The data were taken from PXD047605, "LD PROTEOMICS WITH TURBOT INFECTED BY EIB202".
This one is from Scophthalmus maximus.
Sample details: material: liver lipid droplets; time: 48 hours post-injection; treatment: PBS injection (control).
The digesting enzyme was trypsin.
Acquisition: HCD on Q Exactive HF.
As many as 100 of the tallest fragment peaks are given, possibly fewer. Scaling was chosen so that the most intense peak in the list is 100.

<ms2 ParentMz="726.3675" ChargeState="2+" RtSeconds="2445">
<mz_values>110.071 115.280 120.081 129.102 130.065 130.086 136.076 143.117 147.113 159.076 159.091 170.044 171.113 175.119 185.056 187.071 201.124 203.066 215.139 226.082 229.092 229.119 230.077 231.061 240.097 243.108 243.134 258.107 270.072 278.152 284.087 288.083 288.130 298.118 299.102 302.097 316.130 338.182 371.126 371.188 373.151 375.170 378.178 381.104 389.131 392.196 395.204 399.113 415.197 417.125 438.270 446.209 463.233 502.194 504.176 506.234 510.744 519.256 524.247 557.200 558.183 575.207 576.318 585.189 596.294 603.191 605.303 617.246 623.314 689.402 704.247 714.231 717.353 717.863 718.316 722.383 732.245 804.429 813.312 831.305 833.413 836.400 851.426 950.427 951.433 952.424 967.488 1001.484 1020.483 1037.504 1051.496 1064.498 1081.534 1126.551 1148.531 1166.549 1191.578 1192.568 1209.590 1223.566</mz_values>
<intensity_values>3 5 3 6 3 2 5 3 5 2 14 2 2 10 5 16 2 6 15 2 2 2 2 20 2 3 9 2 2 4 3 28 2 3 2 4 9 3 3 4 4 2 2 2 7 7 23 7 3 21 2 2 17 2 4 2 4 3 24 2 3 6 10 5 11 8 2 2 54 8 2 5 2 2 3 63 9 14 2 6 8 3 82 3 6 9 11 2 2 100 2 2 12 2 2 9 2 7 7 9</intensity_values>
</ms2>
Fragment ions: y1 +K = 147.113, y2 +M = 278.152, y3 +N = 392.196, y4 +A = 463.233, y5 +I = 576.318, y6 +L = 689.402, y7 +D = 804.429, y8 +Y = 967.488, y9 +N = 1081.534, y10 +Q = 1209.590, y10^2+ = 605.303, b2 +LE = 243.134, b3 +Q = 371.188, y1-18 = 129.102, y1-17 = 130.086, y3-17 = 375.170, y4-17 = 446.209, y9-17 = 1064.498, y10-18 = 1191.578, y10-17 = 1192.568, y10-18^2+ = 596.294, a2 = 215.139, p-18^2+ = 717.353, immonium Y = 136.076
Potential peptides:
1. LEQNYDLIANMK: confident, 99%
Calculated mass: 1450.7126 Da
Explained intensity: 19%
Bonds covered: 10 of 11
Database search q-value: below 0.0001
Source protein: Serpin peptidase inhibitor, clade D (heparin cofactor), member 1 (serpind1, A0A8D3A2H1)
Residues: 415-426
Protein's organism: Scophthalmus maximus
Residues whose order the peaks leave open: L1-E2